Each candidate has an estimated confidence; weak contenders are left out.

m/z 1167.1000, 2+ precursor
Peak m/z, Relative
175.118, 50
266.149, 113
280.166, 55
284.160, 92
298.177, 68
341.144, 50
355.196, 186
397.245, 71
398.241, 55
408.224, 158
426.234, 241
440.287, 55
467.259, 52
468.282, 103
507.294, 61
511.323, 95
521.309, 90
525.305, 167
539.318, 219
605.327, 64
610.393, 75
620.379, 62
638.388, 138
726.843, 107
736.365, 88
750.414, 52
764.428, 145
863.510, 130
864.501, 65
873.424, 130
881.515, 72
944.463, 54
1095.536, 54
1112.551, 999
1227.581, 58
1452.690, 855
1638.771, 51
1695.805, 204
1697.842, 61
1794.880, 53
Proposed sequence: LPSVAAVGSVPQDPAAHMSITER 99%
Modifications: none | Calculated monoisotopic mass: 2332.1845 Da | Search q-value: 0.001 | Species: Mus musculus
Peaks accounted for:
- y(1), 175.118
- y(5), 605.327
- y(6), 736.365
- y(7), 873.424
- y(8), 944.463
- y(10), 1112.551
- y(11), 1227.581
- y(13), 1452.690
- y(13)^2, 726.843
- y(16), 1695.805
- y(17), 1794.880
- b(3), 298.177
- b(4), 397.245
- b(5), 468.282
- b(6), 539.318
- b(7), 638.388
- b(10), 881.515
- b(3)-H2O, 280.166
- b(6)-H2O, 521.309
- b(7)-H2O, 620.379
- b(9)-H2O, 764.428
- a(5), 440.287
- a(6), 511.323
- a(7), 610.393
- internal PSV-H2O, 266.149
- internal PSV, 284.160
- internal PQD, 341.144
- internal PSVA, 355.196
- internal PSVAA, 426.234
- internal PSVAAV, 525.305

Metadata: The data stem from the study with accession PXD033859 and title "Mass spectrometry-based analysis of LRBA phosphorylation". Source organism: Mus musculus. Sample conditions: strain: HEK293T; extract: trypsin digest. The protein sample was treated with trypsin for digestion. MS instrument: Orbitrap Fusion Lumos.